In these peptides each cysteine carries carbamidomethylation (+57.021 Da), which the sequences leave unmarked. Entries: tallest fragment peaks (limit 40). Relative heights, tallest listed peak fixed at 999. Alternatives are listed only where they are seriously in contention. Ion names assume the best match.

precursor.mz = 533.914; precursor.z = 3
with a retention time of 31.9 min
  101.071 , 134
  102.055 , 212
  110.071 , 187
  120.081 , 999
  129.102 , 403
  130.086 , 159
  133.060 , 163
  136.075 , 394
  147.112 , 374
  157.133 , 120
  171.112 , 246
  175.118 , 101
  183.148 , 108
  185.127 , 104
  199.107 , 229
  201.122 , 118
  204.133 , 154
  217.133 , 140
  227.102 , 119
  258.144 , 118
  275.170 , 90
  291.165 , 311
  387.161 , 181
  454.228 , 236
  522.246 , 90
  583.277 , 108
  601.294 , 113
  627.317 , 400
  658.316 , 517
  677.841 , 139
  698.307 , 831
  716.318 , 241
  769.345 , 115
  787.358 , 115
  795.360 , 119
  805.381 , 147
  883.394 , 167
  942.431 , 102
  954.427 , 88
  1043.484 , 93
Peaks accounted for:
- 147.112: y1 +K
- 204.133: y2 +G
- 291.165: y3 +S
- 454.228: y4 +Y
- 658.316: y6 +GF
- 787.358: y7 +E
- 601.294: b5
- 716.318: b6 +D
- 129.102: y1-H2O
- 130.086: y1-NH3
- 769.345: y7-H2O
- 583.277: b5-H2O
- 698.307: b6-H2O
- 795.360: b7-H2O
- 102.055: a1
- 199.107: int. PE-CO
- 201.122: int. SI
- 227.102: int. PE
- 387.161: int. RDD
- 120.081: imm. F
- 136.075: imm. Y
Sequence: ESIRDDPEGFYSGK
Posterior probability: 0.99
Close rivals: none close
Modified residues: none
Formula: C69H102N18O26
Backbone bonds with an ion: 8 of 13
From protein: Glutathione hydrolase 1 proenzyme-like (LOC116287880, A0A6P8H4U7)
Location: 263-276
Observed mass: 1598.720 Da
Termini: one end was not made by the enzyme
Residues the ladder does not order: E1-D5, G9-F10

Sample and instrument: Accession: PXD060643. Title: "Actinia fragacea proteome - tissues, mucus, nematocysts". Taxonomy: Actinia fragacea. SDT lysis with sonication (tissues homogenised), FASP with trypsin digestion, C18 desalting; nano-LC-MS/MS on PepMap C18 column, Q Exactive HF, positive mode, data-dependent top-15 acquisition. Sample details: extract: SDT buffer protein extract, trypsin digest. Proteins were proteolysed with trypsin. Acquired on Q Exactive HF with HCD.